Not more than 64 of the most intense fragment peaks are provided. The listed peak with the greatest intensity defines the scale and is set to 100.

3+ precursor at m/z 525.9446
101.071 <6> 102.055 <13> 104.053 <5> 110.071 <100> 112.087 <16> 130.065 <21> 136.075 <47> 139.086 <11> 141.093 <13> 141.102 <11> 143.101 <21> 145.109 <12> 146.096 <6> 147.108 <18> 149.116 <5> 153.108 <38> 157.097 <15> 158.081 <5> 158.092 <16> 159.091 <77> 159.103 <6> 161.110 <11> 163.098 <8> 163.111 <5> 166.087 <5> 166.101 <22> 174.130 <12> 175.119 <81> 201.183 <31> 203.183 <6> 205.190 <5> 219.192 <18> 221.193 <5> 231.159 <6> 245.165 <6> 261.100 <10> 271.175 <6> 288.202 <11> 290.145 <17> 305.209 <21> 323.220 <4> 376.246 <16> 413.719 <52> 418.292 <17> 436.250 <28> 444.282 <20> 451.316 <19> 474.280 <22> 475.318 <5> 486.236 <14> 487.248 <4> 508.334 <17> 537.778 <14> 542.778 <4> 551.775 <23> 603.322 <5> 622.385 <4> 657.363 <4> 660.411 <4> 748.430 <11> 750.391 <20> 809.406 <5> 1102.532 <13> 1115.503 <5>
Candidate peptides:
1) (itraq8)-RYSDFEWLR (confidence 99%)
Modified residues: an iTRAQ 8-plex tag on the N-terminus; Neutral mass: 1574.812 Da; Stretches of unproven order: Y2-D4
Assignments: 102.055 -> Imm-E | 112.087 -> Imm-R-17 | 136.075 -> Imm-Y | 158.092 -> y1-17 | 159.091 -> Imm-W | 175.119 -> y1 | 231.159 -> b1^2 | 271.175 -> y2-17 | 288.202 -> y2 | 305.209 -> whole tag | 413.719 -> b4^2 | 474.280 -> y3 | 487.248 -> b5^2 | 542.778 -> b6-18^2 | 551.775 -> b6^2 | 603.322 -> y4 | 750.391 -> y5 | 809.406 -> b4-17 | 1102.532 -> b6 | 1115.503 -> y8

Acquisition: The peptides result from digestion with trypsin. MS instrument: Q Exactive.